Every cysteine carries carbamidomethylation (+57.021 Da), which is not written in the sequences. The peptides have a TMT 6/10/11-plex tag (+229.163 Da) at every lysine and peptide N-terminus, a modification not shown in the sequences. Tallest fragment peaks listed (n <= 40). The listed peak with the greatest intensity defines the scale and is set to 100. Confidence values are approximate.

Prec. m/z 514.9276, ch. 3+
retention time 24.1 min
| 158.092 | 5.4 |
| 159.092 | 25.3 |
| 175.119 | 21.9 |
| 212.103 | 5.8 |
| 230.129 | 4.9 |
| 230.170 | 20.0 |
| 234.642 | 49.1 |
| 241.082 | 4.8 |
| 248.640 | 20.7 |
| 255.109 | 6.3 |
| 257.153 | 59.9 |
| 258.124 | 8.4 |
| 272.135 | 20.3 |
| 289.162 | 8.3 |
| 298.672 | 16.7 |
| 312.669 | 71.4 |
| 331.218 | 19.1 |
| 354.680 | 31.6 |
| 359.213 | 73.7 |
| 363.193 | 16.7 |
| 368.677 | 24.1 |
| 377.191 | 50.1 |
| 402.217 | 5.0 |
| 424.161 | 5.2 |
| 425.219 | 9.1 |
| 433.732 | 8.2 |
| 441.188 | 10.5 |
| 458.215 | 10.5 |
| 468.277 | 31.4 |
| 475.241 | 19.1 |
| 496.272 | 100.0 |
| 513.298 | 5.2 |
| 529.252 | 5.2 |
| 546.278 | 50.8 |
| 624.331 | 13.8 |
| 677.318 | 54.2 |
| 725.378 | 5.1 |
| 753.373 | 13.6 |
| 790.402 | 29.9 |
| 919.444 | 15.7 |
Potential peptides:
  EHQELMAWNR, probability 99%
Modifications: only the fixed ones
Monoisotopic mass: 1541.7612 Da
Mass error: -0.1 ppm
Measured neutral mass: 1541.761 Da
Assigned peaks:
158.092 y1-17
159.092 immonium W
175.119 y1
230.129 int AW-28
230.170 cleaved tag
248.640 b2^2
258.124 int AW
272.135 y2-17
289.162 y2
312.669 b3^2
331.218 a1
359.213 b1
368.677 b4-17^2
377.191 b4^2
425.219 b5-17^2
433.732 b5^2
458.215 y3-17
468.277 a2
475.241 y3
496.272 b2
529.252 y4-17
546.278 y4
624.331 b3
677.318 y5
725.378 a4
753.373 b4
790.402 y6
919.444 y7

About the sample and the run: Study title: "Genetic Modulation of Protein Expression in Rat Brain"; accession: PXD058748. Taxonomy: Rattus norvegicus. Sample conditions: material: whole brain. Protease used: trypsin. Tandem mass spectra were obtained on Orbitrap Fusion by means of HCD fragmentation.